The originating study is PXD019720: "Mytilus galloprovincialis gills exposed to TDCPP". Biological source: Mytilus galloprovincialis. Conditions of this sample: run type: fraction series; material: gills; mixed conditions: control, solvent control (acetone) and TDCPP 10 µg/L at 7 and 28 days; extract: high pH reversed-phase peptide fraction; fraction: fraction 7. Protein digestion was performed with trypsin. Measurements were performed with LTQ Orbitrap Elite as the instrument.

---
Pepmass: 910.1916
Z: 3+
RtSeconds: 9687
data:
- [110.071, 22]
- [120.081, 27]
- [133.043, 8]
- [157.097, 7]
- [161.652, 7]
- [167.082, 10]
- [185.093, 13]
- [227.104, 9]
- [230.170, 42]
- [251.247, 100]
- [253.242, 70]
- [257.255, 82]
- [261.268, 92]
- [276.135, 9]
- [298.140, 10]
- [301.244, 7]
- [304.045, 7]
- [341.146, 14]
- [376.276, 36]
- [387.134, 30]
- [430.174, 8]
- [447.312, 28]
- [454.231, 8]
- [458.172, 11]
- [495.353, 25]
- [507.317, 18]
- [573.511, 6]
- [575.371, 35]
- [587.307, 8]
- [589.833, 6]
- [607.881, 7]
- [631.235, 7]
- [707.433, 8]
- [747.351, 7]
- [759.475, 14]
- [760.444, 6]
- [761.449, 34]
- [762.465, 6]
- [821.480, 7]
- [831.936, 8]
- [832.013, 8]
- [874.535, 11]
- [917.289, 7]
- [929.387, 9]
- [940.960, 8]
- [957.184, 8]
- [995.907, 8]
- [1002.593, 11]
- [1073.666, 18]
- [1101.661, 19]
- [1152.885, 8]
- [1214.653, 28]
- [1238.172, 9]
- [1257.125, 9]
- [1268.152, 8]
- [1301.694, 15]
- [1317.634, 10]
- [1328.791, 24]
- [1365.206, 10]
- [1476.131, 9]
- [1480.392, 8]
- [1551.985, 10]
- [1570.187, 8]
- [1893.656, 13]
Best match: (tmt)-K(tmt)GDTLGALNVSPDQLWQAK(tmt) - almost certain, 99%
Modifications: a TMT 6/10/11-plex tag on the N-terminus, a TMT 6/10/11-plex tag on K1 and a TMT 6/10/11-plex tag on K19; Theoretical neutral mass: 2727.5528 Da; Precursor mass error: +0.1 ppm; Matched intensity: 28%; Bonds covered: 11 of 18; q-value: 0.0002; Protein match: Uncharacterized protein (MGAL_10B058650, A0A8B6FVL8); Position in protein: 54-72; Organism: Mytilus galloprovincialis; Residues the ladder does not order: K1-D3, T4-A7, S11-D13
Annotation:
230.170 tag ion
341.146 int PDQ
376.276 y1
447.312 y2
454.231 int PDQL
575.371 y3
607.881 b8(2+)
759.475 b3
761.449 y4
874.535 y5
1002.593 y6
1073.666 a7
1101.661 b7
1301.694 y9
1328.791 b9